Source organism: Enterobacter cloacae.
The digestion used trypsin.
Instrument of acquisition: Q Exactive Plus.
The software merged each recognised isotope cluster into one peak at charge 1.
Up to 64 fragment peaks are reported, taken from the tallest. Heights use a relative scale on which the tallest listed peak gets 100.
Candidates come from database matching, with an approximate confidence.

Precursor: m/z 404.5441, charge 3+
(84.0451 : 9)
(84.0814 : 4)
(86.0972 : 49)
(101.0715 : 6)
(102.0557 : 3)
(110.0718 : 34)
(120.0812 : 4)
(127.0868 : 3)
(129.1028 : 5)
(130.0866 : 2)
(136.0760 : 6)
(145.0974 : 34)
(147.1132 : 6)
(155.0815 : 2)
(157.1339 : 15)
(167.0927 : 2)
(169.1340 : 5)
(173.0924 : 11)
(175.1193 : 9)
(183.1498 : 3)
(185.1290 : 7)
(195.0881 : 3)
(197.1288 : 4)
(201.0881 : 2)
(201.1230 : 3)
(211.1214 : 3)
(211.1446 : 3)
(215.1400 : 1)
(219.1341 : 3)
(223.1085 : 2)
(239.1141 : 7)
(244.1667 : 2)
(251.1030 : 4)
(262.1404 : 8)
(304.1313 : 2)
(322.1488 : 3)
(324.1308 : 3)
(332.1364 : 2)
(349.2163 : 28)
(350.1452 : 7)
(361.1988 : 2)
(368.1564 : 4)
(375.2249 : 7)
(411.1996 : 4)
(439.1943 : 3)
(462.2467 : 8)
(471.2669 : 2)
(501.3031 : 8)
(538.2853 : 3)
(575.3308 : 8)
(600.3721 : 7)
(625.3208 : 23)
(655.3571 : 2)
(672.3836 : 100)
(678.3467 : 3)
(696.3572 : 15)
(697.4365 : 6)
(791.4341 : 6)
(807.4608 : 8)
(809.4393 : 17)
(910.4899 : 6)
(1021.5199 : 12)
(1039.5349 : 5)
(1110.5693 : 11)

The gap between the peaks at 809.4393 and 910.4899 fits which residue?
Subtraction gives 101.0506, which matches the residue mass of threonine (T) (101.0477).

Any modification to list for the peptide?
No, nothing to report.

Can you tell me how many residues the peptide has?
Its length is 10 residues.

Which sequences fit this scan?
1. TAETHPLTWR (secure, 99%)

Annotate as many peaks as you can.
175.1193,y1
361.1988,y2
462.2467,y3
575.3308,y4
672.3836,y5
809.4393,y6
910.4899,y7
1039.5349,y8
1110.5693,y9
173.0924,b2
655.3571,y5-NH3
791.4341,y6-H2O
1021.5199,y8-H2O
155.0815,b2-H2O
145.0974,a2
183.1498,PL-CO internal
197.1288,LT-H2O internal
201.0881,AE internal
211.1214,TH-CO internal
211.1446,PL internal
215.1400,LT internal
239.1141,TH internal
350.1452,ETH-H2O internal
368.1564,ETH internal
439.1943,AETH internal
84.0451,Imm-E-H2O
86.0972,Imm-L/I
102.0557,Imm-E
110.0718,Imm-H

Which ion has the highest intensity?
Ion y5 is the peak at m/z 672.3836: the last 5 residues (PLTWR), charge 1+.